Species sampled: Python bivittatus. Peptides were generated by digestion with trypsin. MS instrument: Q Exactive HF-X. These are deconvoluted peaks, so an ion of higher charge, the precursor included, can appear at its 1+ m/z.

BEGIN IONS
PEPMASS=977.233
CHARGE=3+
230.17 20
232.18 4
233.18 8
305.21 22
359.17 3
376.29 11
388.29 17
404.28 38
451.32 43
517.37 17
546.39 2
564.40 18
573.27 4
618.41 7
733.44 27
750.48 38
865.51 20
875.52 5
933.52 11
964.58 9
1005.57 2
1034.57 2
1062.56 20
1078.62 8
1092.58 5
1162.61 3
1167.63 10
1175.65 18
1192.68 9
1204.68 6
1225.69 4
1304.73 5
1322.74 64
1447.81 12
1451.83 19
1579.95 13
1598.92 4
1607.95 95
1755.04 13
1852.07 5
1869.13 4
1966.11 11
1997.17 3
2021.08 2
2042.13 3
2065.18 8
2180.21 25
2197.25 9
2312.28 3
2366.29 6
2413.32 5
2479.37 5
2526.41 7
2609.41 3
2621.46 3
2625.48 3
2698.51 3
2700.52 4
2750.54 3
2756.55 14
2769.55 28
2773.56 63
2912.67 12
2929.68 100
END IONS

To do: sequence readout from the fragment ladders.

The 3+ precursor ion, m/z 977.233, has neutral mass 2928.677 Da.

y series, read from the C-terminus, beginning at water plus a proton (19.018):
y1 451.32: +432.30 = K(+304.21)
y2 564.40: +113.08 = L/I
y3 750.48: +186.08 = W
y4 865.51: +115.03 = D
y5 964.58: +99.07 = V
y6 1078.62: +114.04 = N
y7 1225.69: +147.07 = F
y8 1322.74: +97.05 = P
y9 1755.04: +432.30 = K(+304.21)
y11 1997.17: +242.13 = perhaps E + L/I (order unknown)
y13 2197.25: +200.08 = perhaps A + E (order unknown)
y14 2312.28: +115.03 = D
y15 2413.32: +101.04 = T
y16 2526.41: +113.09 = L/I
Subtracting the last y ion from MH+: 403.27 = V with the terminal +304.21

b series (read from the N-terminus; start 1.007, a proton):
b1 404.28: +403.27 = V with the terminal +304.21
b2 517.37: +113.09 = L/I
b3 618.41: +101.04 = T
b4 733.44: +115.03 = D
b6 933.52: +200.08 = perhaps A + E (order unknown)
b7 1062.56: +129.04 = E
b8 1175.65: +113.09 = L/I
b9 1607.95: +432.30 = K(+304.21)
b11 1852.07: +244.12 = perhaps F + P, or L/I + M (order unknown)
b12 1966.11: +114.04 = N
b13 2065.18: +99.07 = V
b14 2180.21: +115.03 = D
b15 2366.29: +186.08 = W
b16 2479.37: +113.08 = L/I
Remaining mass between the last b ion and MH+ - H2O: 432.30 = K(+304.21)

Reading, N- to C-terminus: (tmtpro)-VLTD<200.08>ELK(tmtpro)PFNVDWLK(tmtpro) (unresolved stretches are given as masses). L is written for L/I.

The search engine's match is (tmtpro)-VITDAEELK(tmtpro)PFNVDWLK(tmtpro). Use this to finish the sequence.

200.08 = AE (calculated 200.080)
The peptide's calculated mass is 2928.678 Da.

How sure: 0.99
Fragment matches:
305.21 → intact tag
359.17 → internal-PFN
376.29 → a1
404.28 → b1
451.32 → y1
517.37 → b2
546.39 → y2-H2O
564.40 → y2
573.27 → internal-PFNVD
618.41 → b3
733.44 → b4
750.48 → y3
865.51 → y4
933.52 → b6
964.58 → y5
1034.57 → a7
1062.56 → b7
1078.62 → y6
1175.65 → b8
1225.69 → y7
1304.73 → y8-H2O
1322.74 → y8
1579.95 → a9
1607.95 → b9
1755.04 → y9
1852.07 → b11
1966.11 → b12
1997.17 → y11
2065.18 → b13
2180.21 → b14
2197.25 → y13
2312.28 → y14
2366.29 → b15
2413.32 → y15
2479.37 → b16
2526.41 → y16
2929.68 → parent